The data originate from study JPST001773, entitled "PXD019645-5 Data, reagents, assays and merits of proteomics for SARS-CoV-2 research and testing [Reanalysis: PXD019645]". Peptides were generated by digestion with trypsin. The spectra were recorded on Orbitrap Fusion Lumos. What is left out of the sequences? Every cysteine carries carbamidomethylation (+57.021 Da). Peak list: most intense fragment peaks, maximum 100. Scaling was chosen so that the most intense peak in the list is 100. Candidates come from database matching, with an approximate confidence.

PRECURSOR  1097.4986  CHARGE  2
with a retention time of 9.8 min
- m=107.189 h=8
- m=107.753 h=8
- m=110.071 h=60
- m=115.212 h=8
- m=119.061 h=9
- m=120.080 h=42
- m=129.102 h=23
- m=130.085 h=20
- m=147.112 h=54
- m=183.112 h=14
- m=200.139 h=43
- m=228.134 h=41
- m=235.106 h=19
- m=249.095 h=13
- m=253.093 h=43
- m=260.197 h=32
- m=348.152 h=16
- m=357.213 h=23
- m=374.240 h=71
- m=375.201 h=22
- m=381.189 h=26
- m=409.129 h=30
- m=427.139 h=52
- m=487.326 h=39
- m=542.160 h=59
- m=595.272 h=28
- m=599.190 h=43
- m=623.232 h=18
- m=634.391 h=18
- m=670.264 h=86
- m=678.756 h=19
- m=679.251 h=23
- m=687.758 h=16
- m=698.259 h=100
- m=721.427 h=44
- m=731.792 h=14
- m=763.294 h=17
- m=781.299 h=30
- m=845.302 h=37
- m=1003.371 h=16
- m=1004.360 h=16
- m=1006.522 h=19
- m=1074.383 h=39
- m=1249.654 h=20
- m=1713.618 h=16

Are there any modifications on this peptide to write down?
Yes. To report: oxidation on M7.

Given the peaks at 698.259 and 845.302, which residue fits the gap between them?
Observed difference: 147.043. Matching residue: methionine (M) with oxidation. Residue mass: 147.035.

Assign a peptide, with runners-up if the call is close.
CEHDGVM(+15.99)TGANGEVSFINIK
P(correct): 99%
Not ruled out: nothing close

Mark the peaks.
110.071: imm H, 120.080: imm F, 129.102: y1-H2O, 130.085: y1-NH3, 147.112: y1, 200.139: int. IN-CO, 228.134: int. IN, 235.106: int. SF, 253.093: int. HD, 260.197: y2, 357.213: y3-NH3, 374.240: y3, 375.201: int. FIN, 409.129: b3-H2O, 427.139: b3, 487.326: y4, 542.160: b4, 599.190: b5, 623.232: b12²⁺, 634.391: y5, 670.264: a6, 678.756: b13-H2O²⁺, 679.251: b13-NH3²⁺, 687.758: b13²⁺, 698.259: b6, 721.427: y6, 781.299: b7-CH4SO, 845.302: b7, 1003.371: b9, 1074.383: b10

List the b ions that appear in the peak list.
b3, b4, b5, b6, b7, b9, b10, b12 and b13.

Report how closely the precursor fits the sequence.
The error is -0.2 ppm, given a calculated m/z of 1097.4988.

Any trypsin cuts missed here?
No, none.